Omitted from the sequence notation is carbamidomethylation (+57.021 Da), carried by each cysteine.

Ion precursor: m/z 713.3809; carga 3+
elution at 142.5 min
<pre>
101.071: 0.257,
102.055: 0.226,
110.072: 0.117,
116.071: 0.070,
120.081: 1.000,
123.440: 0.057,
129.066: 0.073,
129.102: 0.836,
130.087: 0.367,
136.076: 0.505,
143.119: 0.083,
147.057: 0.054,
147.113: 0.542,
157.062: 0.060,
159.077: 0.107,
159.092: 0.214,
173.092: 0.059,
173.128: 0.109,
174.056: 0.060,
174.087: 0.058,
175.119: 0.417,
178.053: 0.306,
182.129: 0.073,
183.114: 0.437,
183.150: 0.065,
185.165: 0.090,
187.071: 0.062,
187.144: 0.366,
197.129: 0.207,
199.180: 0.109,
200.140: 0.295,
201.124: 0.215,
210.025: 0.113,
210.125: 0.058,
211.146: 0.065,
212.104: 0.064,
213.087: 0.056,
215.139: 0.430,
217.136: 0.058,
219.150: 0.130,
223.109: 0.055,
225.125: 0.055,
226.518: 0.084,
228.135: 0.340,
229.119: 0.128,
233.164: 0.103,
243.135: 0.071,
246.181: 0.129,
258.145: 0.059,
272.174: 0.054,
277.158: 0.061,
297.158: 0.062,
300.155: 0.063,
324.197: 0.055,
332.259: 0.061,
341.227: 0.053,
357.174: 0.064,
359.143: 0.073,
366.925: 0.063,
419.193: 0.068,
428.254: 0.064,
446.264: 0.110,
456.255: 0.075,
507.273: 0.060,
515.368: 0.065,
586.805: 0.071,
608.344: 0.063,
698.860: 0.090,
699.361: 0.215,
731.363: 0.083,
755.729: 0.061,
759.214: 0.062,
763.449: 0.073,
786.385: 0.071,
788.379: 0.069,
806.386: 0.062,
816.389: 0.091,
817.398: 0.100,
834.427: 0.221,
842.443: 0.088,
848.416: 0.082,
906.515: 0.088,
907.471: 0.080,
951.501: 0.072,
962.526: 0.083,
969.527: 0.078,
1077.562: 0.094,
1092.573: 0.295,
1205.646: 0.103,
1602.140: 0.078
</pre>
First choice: QVLNSYEVLGEEFDRLVK - 0.90
Molecular formula: C96H152N24O31 | Monoisotopic mass: 2137.1055 Da | Share of listed intensity explained: 42% | Bond coverage: 8 of 17 | Protein: HAUS augmin-like complex subunit 4 (HAUS4, Q9H6D7) | Protein positions: 322-339 | Taxon: Homo sapiens | Order not fixed by the main ion series: Q1-V2, L3-N4, S5-V8, G10-E11, E12-D14, R15-L16
Explained peaks: 120.081 imm F | 129.102 y1-H2O | 147.113 y1 | 136.076 imm Y | 130.087 y1-NH3 | 228.135 b2 | 1092.573 y9 | 200.140 a2 | 101.071 a1 | 102.055 imm E | 246.181 y2 | 1205.646 y10 | 816.389 b7-H2O | 906.515 y7 | 842.443 y14²⁺ | 515.368 y4 | 300.155 internal LGE | 210.125 b2-H2O | 324.197 b3-NH3

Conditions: Origin (species): Homo sapiens. Conditions of this sample: material: purified centrosomes; extract: centrosome fraction; method: nanoLC-MS/MS, Q Exactive. Digestion: trypsin. The data were collected using HCD fragmentation.